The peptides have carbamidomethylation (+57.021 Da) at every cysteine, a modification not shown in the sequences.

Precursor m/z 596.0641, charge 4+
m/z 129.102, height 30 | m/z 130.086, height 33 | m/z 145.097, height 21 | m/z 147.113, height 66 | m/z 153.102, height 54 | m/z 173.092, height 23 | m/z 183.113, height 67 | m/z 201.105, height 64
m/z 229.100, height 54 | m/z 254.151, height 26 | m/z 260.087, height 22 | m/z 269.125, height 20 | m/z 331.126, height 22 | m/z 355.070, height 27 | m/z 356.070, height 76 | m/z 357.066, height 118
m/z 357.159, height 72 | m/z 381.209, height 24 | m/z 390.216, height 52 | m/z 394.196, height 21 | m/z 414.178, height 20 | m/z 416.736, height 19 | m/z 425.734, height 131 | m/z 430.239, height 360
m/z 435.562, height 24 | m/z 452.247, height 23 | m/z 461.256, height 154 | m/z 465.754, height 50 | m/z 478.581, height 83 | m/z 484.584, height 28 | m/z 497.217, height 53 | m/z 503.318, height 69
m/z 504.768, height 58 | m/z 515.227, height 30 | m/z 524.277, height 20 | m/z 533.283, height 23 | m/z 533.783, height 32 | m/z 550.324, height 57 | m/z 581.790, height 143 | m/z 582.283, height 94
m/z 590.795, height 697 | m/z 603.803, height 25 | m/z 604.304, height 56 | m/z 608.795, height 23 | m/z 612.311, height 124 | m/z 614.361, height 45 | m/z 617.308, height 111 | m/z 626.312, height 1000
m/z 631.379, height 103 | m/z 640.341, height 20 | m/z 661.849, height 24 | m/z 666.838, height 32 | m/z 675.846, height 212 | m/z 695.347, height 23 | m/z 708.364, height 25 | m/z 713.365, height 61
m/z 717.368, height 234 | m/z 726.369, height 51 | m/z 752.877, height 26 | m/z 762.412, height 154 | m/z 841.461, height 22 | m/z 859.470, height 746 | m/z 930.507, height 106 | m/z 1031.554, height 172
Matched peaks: y1-H2O (129.102) | y1-NH3 (130.086) | internal TA-CO (145.097) | y1 (147.113) | internal TA (173.092) | internal PM-CO (201.105) | internal PM (229.100) | internal SGD (260.087) | internal ASGD (331.126) | internal PMQ (357.159) | b8-H2O^2 (381.209) | b8^2 (390.216) | b13^3 (394.196) | internal PMQG (414.178) | b9-H2O^2 (416.736) | b9^2 (425.734) | y8^2 (430.239) | b10-H2O^2 (452.247) | b10^2 (461.256) | y9^2 (465.754) | b16^3 (484.584) | y5 (503.318) | b11^2 (504.768) | internal PMQGT (515.227) | b12-H2O^2 (524.277) | b12^2 (533.283) | b5 (550.324) | b13-H2O^2 (581.790) | b13-NH3^2 (582.283) | b13^2 (590.795) | b14-H2O^2 (617.308) | b14^2 (626.312) | y6 (631.379) | b15-H2O^2 (666.838) | b15^2 (675.846) | b16-H2O^2 (717.368) | b16^2 (726.369) | b17-H2O^2 (752.877) | y7 (762.412) | y8-H2O (841.461) | y8 (859.470) | y9 (930.507) | y10 (1031.554)
Best candidate: KRGAHTGAAASGDAVTAPMQGTVVK
ID confidence: very strong
Next best: none
Modifications: none | Elemental formula: C99H169N33O33S | Monoisotopic mass: 2380.2281 Da | Error: -0.3 ppm | Explained intensity: 84% | Bond coverage: 15 of 24 | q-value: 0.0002 | From protein: Biotin-dependent acyl-coenzyme A carboxylase alpha3 subunit (accA3, P96890) | Position in protein: 520-544 | Organism: Mycobacterium tuberculosis | Stretches of unproven order: K1-H5, T6-A8, G21-V24

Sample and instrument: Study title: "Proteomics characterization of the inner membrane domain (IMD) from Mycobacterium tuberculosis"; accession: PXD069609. Sample from Mycobacterium tuberculosis TBR27. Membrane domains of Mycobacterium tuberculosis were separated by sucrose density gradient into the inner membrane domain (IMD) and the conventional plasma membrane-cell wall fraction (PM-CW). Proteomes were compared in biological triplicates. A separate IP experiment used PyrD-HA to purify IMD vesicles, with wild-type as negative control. Proteins were subjected to digestion with trypsin. Measurements were performed with Q Exactive as the instrument.